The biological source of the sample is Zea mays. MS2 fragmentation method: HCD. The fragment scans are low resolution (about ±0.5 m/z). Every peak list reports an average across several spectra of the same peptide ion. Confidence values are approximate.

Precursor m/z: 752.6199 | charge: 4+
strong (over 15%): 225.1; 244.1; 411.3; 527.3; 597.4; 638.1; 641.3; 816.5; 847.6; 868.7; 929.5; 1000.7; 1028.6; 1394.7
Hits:
1. ANGVTQSPSSEHAEILNPFVLM(ox)AAEHNK, probability 60%
Peaks accounted for: {"225.1": "b3-H2O", "527.3": "y4", "641.3": "b7-NH3", "816.5": "y7", "868.7": "b17^2", "929.5": "y8 or b10", "1028.6": "y9"}